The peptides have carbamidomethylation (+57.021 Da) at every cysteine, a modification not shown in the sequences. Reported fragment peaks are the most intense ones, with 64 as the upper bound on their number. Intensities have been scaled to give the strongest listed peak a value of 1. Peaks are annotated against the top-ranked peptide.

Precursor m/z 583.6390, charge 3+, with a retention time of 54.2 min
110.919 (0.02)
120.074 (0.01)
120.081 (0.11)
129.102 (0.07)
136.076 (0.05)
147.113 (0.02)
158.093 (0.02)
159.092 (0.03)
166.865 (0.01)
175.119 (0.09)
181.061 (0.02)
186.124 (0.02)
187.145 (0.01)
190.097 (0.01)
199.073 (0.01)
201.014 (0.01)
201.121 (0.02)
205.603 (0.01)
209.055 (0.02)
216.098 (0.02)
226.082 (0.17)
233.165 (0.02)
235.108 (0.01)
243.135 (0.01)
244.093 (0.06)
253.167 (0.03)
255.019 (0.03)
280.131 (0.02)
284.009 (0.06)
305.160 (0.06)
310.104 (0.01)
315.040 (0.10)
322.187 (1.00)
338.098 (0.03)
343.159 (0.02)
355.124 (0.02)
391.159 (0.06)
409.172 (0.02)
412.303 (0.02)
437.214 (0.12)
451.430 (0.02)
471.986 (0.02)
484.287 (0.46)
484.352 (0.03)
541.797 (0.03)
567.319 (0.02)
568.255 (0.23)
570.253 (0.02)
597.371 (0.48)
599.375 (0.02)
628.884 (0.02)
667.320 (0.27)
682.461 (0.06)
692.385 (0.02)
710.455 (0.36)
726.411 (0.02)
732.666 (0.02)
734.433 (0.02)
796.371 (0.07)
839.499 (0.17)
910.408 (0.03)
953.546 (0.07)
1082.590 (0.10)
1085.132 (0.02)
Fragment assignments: 322.187 [y(2)] | 597.371 [b(5)] | 484.287 [b(4)] | 710.455 [b(6)] | 667.320 [y(5)] | 568.255 [y(4)] | 839.499 [b(7)] | 226.082 [int. EN-H2O] | 437.214 [y(3)] | 120.081 [Imm-F] | 1082.590 [b(9)] | 175.119 [y(1)] | 953.546 [b(8)] | 796.371 [y(6)] | 682.461 [a(6)] | 244.093 [int. EN] | 305.160 [y(2)-NH3] | 541.797 [b(9)++] | 253.167 [b(2)-NH3] | 910.408 [y(7)] | 343.159 [int. NQ[Deamidated]V] | 158.093 [y(1)-NH3] | 216.098 [int. EN-CO] | 243.135 [int. IE]
ID: IRVDIIENQ[Deamidated]VMDFR (0.99)
PTMs: deamidation on Q9 | Monoisotopic mass: 1747.8927 Da | Taxon: Homo sapiens

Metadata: The sample comes from Homo sapiens. Enzymatic digestion was performed using trypsin. Fragment ions were generated by HCD.